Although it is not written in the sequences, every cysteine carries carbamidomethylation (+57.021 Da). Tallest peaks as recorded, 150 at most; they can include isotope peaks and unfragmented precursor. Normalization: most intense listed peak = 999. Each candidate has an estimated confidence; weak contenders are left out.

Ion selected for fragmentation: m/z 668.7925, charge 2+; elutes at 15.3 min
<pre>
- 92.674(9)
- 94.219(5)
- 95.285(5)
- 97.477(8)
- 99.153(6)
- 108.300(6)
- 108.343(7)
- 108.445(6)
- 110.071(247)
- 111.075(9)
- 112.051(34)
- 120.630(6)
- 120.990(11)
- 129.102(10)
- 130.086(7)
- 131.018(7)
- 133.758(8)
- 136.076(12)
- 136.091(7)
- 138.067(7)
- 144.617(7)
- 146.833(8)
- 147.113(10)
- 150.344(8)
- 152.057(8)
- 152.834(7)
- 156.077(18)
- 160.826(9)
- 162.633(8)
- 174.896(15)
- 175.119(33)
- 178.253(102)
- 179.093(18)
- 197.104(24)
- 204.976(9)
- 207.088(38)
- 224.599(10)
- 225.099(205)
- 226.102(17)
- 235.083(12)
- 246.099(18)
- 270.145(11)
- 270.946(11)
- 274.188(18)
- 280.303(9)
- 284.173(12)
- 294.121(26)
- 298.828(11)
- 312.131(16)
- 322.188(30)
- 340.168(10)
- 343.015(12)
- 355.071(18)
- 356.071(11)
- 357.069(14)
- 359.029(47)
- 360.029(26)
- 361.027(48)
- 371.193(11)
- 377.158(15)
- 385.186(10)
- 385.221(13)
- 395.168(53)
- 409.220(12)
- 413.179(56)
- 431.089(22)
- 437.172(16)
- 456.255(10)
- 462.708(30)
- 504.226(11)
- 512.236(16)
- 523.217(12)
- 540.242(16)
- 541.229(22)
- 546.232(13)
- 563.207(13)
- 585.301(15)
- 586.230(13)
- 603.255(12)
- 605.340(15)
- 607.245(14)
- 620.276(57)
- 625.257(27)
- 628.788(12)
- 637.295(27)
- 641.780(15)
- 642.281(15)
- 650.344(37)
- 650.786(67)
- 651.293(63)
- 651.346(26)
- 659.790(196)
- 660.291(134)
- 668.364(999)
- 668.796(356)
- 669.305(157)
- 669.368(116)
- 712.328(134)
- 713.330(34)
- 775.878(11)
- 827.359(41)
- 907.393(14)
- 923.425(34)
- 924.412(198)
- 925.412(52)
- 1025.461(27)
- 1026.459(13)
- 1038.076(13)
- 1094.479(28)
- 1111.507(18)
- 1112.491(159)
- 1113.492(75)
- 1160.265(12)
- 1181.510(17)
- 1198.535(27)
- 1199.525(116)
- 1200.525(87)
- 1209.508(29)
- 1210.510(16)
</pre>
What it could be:
  HSSTPN(deam)SSEFSR [confident, 99%]
Calculated monoisotopic mass: 1335.5691 Da; Error: +1.0 ppm; Bond coverage: 8 of 11; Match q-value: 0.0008; From protein: Protein SREK1IP1 (SREK1IP1, Q8N9Q2); Location: 143-154; Precursor neutral mass: 1335.570 Da; Order not fixed by the main ion series: S7-E9, F10-S11
Annotation:
immonium H 110.071
immonium H isotope 111.075
y1 175.119
a2 197.104
b2-H2O 207.088
b2 225.099
b2 isotope 226.102
b3-H2O 294.121
b3 312.131
a4 385.186
b4-H2O 395.168
y3 409.220
b4 413.179
y8++ 462.708
y9-H2O++ 504.226
b6-H2O 607.245
b6 625.257
prec-H2O++ 659.790
prec-H2O++ isotope 660.291
prec++ 668.796
y6 712.328
y6 isotope 713.330
y7 827.359
y8-NH3 907.393
y8 924.412
y8 isotope 925.412
y9 1025.461
y9 isotope 1026.459
y10-H2O 1094.479
y10 1112.491
y10 isotope 1113.492
y11-H2O 1181.510
y11 1199.525
y11 isotope 1200.525

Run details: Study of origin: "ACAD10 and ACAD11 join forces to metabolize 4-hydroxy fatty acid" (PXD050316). Taxon: Homo sapiens. Conditions of this sample: material: cell lysate affinity pull-down; extract: anti-HA pull-down. The protease used was trypsin. Measured on Orbitrap Fusion Lumos (HCD).